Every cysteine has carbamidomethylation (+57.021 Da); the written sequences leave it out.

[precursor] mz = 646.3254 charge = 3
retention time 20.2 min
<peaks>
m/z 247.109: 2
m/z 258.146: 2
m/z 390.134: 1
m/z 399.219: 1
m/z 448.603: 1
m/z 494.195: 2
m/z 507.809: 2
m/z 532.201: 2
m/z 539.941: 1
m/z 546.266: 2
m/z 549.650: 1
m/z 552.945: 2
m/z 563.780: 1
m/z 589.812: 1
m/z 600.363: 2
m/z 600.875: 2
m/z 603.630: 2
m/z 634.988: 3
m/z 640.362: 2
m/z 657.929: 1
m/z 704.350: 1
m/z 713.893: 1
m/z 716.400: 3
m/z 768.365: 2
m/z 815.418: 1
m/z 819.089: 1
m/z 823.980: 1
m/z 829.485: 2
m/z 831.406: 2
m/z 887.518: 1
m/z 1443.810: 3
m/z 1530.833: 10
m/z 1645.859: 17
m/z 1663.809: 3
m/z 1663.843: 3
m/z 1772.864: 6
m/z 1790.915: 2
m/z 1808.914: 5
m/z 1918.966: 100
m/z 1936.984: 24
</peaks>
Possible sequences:
1. QYDSEDGKKGIQAQLEK | 99%
Mods: none
Calculated monoisotopic mass: 1935.9538 Da
Precursor mass error: +0.3 ppm
Intensity explained: 37%
Bonds covered: 9 of 16
Order not fixed by the main ion series: E5-D6, G7-K8, K9-G10, Q12-L15, E16-K17
Ion assignments: 258.15 (y2-H2O), 390.13 (b3-NH3), 494.20 (b4), 507.81 (y9²⁺), 600.36 (y11²⁺), 713.89 (y13-NH3²⁺), 716.40 (y6), 829.49 (y7), 831.41 (b15²⁺), 1443.81 (y13), 1530.83 (y14), 1645.86 (y15), 1772.86 (b16-H2O), 1790.92 (y16-H2O), 1808.91 (y16), 1936.98 (precursor)

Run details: Sample origin: Arabidopsis thaliana. The sample: material: seedlings; time: 10 days; extract: anti-GFP immunoprecipitation. The peptides result from digestion with trypsin. Mass spectrometer timsTOF Pro, fragmentation CID.